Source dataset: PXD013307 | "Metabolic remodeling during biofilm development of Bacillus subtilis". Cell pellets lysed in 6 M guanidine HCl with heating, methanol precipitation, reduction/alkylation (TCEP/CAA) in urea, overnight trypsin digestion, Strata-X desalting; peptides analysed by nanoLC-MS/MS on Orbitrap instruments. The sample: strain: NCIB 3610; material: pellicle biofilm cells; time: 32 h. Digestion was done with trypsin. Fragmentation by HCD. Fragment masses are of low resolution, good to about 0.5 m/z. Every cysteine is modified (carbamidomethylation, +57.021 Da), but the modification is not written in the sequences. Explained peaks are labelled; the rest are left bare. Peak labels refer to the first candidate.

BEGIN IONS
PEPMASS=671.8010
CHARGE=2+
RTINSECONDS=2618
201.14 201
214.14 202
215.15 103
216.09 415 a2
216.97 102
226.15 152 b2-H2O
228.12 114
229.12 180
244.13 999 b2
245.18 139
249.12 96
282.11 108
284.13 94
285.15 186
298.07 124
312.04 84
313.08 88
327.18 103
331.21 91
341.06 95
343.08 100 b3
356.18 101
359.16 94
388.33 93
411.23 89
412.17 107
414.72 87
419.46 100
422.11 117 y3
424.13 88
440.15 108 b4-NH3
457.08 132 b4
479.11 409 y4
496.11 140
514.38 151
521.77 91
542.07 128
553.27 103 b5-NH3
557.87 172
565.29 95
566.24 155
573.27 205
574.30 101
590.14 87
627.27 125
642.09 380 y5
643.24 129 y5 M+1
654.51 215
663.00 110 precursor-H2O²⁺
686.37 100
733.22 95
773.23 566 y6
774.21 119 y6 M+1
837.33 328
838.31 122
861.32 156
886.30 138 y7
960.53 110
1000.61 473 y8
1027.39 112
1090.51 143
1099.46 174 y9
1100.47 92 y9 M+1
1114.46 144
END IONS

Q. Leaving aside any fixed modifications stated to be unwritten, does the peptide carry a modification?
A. No, there is none to report.

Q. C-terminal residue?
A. K, that is, lysine.

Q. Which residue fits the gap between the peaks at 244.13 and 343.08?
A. The gap equals 98.95 and corresponds to valine (V), which has a residue mass of 99.07.

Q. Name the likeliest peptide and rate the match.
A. GWVNIMYGCDK
Confidence in the match: 99%

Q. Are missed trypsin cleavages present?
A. Zero missed sites.

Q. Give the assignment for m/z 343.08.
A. m/z 343.08 is identified as b3, representing the first 3 residues (GWV), charge 1+.

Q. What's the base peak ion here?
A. You are looking at b2 at m/z 244.13, which corresponds to the first 2 residues (GW), charge 1+.